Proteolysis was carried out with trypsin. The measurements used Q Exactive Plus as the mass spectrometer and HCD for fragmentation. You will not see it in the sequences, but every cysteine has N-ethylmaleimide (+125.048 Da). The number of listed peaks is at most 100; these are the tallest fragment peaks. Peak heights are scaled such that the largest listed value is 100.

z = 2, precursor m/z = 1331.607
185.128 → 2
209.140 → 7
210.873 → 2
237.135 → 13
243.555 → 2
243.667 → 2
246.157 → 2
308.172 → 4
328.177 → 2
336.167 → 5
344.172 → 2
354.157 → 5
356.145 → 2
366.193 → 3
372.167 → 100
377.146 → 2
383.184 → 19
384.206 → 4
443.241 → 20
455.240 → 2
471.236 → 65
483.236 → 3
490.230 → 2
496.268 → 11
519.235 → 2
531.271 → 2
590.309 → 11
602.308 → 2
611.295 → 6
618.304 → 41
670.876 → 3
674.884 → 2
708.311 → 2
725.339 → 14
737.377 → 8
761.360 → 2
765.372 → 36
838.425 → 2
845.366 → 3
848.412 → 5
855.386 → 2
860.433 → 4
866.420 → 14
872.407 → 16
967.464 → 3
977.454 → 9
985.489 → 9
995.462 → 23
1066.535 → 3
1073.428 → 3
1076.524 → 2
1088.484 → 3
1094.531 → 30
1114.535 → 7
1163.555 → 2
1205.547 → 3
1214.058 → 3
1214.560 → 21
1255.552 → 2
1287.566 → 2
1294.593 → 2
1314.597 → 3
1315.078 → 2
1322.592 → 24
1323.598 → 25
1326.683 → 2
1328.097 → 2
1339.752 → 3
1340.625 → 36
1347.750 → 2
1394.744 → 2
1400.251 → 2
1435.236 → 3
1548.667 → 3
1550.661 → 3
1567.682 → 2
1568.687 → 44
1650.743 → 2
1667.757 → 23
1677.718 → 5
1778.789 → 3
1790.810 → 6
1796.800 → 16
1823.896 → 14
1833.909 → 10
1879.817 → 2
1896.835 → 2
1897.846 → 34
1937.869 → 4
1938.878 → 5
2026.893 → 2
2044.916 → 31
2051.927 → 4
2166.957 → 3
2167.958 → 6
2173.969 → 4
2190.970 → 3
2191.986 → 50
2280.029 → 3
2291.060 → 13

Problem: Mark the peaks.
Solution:
- 383.184: y2+
- 496.268: y3+
- 611.295: y4+
- 725.339: y5+
- 872.407: y6+
- 985.489: y7+
- 1114.535: y8+
- 1340.625: y10+
- 1568.687: y11+
- 1667.757: y12+
- 1796.800: y13+
- 1897.846: y14+
- 2044.916: y15+
- 2191.986: y16+
- 2291.060: y17+
- 1214.560: y18++
- 372.167: b3+
- 471.236: b4+
- 618.304: b5+
- 765.372: b6+
- 866.420: b7+
- 995.462: b8+
- 1094.531: b9+
- 1322.592: b10+
- 1677.718: b13+
- 1790.810: b14+
- 1937.869: b15+
- 2051.927: b16+
- 2166.957: b17+
- 2280.029: b18+
- 708.311: y5-NH3+
- 855.386: y6-NH3+
- 1323.598: y10-NH3+
- 1650.743: y12-NH3+
- 1778.789: y13-H2O+
- 2026.893: y15-H2O+
- 2173.969: y16-H2O+
- 1205.547: y18-H2O++
- 354.157: b3-H2O+
- 848.412: b7-H2O+
- 977.454: b8-H2O+
- 1076.524: b9-H2O+
- 344.172: a3+
- 443.241: a4+
- 590.309: a5+
- 737.377: a6+
- 838.425: a7+
- 967.464: a8+
- 1066.535: a9+
- 1294.593: a10+
- 209.140: HV-CO internal
- 237.135: HV internal
- 308.172: AHV internal
- 356.145: PEE internal
- 377.146: FND internal
- 384.206: HVF internal
- 455.240: AHVF internal
- 490.230: LFND internal
- 531.271: HVFF internal
- 1938.878: b15+ M+1
- 2167.958: b17+ M+1

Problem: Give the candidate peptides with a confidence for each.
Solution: YAHVFFTEVCPEELFNDLCK[Label:13C(6)15N(2)] 99%

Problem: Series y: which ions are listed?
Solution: y2, y3, y4, y5, y6, y7, y8, y10, y11, y12, y13, y14, y15, y16, y17 and y18.

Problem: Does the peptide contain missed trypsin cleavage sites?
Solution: Missed cleavages: none.

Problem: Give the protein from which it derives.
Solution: Protein ROP (Rop, Q07327), residues 112 to 131.